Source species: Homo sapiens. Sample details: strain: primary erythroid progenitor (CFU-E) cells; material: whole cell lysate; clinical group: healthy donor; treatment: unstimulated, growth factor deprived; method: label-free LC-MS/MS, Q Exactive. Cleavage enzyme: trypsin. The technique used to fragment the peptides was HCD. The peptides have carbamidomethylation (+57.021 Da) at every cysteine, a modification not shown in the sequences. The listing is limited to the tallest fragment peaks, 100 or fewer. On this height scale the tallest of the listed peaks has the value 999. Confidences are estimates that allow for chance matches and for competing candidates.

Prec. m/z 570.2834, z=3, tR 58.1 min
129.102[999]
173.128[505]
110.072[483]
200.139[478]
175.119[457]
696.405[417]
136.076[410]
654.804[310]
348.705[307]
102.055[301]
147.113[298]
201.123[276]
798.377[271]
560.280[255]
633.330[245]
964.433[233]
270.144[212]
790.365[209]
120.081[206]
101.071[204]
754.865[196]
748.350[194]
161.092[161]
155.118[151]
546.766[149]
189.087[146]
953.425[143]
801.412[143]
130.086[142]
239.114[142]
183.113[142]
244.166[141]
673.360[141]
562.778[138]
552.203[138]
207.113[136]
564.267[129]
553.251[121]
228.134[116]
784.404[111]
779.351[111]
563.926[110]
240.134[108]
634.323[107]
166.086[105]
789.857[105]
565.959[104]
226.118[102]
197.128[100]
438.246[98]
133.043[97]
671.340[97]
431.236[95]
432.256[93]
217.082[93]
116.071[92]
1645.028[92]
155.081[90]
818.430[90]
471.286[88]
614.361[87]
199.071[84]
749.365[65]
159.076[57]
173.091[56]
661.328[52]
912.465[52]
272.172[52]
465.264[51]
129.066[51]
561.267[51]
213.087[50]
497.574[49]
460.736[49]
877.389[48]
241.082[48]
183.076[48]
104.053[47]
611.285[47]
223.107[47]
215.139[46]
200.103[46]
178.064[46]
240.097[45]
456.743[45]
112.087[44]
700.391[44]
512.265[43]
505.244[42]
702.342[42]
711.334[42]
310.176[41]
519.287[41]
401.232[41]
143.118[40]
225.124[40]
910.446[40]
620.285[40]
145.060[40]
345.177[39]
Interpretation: LSSISEKSEN[Deamidated]GGSGSLR
Match probability: 99%
PTMs: deamidation on N10
Elemental formula: C68H117N21O30
Theoretical neutral mass: 1707.8275 Da
Precursor mass error: +0.5 ppm
Explained intensity: 28%
Bond coverage: 12 of 16
From protein: F-BAR domain only protein 2 (FCHO2, Q0JRZ9)
Stretches of unproven order: S3-I4, G14-L16
What each peak is:
102.055	imm. E
112.087	imm. R-NH3
173.128	a2
175.119	y1
183.113	b2-H2O
201.123	b2
270.144	b3-H2O
345.177	internal SEK
432.256	y4
519.287	y5
546.766	y11(2+)
611.285	y12(2+)
633.330	y7
654.804	y13(2+)
702.342	y14-H2O(2+)
748.350	y8
754.865	y15(2+)
789.857	y16-NH3(2+)
798.377	y16(2+)
877.389	y9
964.433	y10